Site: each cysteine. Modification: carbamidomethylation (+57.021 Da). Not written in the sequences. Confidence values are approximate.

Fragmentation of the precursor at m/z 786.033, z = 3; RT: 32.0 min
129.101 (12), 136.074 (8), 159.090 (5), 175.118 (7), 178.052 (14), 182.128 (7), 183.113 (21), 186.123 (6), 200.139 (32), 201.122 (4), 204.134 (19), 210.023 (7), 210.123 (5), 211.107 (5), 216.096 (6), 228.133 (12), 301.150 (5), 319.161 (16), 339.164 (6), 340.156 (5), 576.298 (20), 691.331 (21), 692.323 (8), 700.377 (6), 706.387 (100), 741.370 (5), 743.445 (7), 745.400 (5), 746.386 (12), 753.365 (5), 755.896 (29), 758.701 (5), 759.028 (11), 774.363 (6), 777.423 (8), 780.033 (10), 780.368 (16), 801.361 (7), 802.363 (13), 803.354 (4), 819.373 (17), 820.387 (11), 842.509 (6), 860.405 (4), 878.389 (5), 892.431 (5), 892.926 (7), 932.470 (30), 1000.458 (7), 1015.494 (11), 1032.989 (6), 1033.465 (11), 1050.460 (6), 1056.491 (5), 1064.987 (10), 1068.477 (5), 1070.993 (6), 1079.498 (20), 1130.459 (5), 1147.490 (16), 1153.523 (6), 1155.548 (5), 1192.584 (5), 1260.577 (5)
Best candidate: QVETDGKEYNIM(+15.99)LQDGTVDGK
Match probability: 99%
Formula: C98H158N26O39S | Theoretical neutral mass: 2355.0900 Da | Share of listed intensity explained: 56% | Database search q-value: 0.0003 | Precursor neutral mass: 2355.077 Da | Order not shown by the fragments: Q1-V2, T4-D5, G6-Y9, G16-V18, G20-K21
Peak annotations:
mz,ion
129.101,y1-18
136.074,imm(Y)
183.113,internal-TV-18
186.123,y2-18
200.139,a2
201.122,internal-TV
204.134,y2
210.123,b2-18
211.107,b2-17
228.133,b2
301.150,y3-18
319.161,y3
339.164,b3-18
340.156,b3-17
576.298,y6
691.331,y7
780.033,p-18^3
780.368,p-17^3
801.361,y8-18
802.363,y8-17
819.373,y8
892.431,y16^2
892.926,y16^2 13C
932.470,y9
1000.458,y18^2
1032.989,y19-64^2
1033.465,b9-17
1050.460,b9
1056.491,y19-17^2
1064.987,y19^2
1068.477,b19-17^2
1079.498,y10
1147.490,b10-17
1192.584,y11
1260.577,b11-17

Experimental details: Digestion of the proteins employed trypsin. Mass spectrometer LTQ Orbitrap Elite, fragmentation HCD.